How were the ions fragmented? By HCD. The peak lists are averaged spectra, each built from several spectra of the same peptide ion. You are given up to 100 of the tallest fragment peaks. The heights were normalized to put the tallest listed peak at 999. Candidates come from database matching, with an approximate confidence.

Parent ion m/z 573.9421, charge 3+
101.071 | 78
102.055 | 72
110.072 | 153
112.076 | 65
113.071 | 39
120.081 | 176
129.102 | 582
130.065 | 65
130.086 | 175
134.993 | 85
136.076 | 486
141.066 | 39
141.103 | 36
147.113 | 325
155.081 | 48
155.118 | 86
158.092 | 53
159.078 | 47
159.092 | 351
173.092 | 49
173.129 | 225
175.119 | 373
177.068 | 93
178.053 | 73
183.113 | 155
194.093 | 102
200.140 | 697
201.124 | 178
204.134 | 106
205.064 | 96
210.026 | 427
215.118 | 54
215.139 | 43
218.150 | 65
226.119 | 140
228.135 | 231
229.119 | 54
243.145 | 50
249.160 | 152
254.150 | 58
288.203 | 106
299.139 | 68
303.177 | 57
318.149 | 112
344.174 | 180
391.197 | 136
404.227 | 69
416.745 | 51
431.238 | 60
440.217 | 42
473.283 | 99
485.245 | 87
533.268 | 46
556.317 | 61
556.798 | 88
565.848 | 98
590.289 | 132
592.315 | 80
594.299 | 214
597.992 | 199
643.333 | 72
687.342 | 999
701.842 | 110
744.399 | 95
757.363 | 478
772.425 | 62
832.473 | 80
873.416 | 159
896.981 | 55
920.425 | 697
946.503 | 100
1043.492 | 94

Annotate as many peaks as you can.
immonium Q = 101.071, immonium E = 102.055, b2-CH4SO+ = 141.066, y1-NH3+ = 158.092, immonium W = 159.092, y1+ = 175.119, a2+ = 177.068, b2+ = 205.064, b3-CH4SO+ = 254.150, y2+ = 303.177, b3+ = 318.149, y6++ = 344.174, y3+ = 404.227, b5-CH4SO+ = 440.217, y4+ = 533.268, y5+ = 590.289, y6+ = 687.342, y12++ = 701.842, y7+ = 873.416

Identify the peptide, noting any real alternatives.
M[+15.9949]GLDATNKWPGETQR
How sure: 99%

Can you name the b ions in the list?
b2 and b3.